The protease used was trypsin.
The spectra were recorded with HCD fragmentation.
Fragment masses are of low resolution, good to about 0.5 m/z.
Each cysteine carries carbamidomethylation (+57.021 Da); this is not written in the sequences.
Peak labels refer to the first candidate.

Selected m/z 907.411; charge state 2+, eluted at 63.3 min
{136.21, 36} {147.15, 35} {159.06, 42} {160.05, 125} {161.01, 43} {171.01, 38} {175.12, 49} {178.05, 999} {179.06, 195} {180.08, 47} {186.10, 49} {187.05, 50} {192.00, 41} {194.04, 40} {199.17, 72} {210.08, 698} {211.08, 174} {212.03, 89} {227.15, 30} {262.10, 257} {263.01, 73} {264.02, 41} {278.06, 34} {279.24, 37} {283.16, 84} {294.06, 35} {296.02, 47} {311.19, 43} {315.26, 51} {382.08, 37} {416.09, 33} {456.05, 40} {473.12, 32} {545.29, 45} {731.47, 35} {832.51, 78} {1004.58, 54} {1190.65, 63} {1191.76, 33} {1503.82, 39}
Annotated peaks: 175.12: y1, 416.09: y3, 545.29: y4, 731.47: y5, 832.51: y6, 1004.58: y8, 1190.65: y10, 1503.82: y13, 311.19: b2, 283.16: a2, 159.06: W immonium, 1191.76: y10 M+1
Peptide: YFGQQGEGDTWEQLR
Posterior probability: 0.90
Not ruled out: n/a
Chemical formula: C80H112N22O27
Share of listed intensity explained: 15%
Backbone bonds with an ion: 8 of 14
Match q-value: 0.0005
Measured neutral mass: 1812.807 Da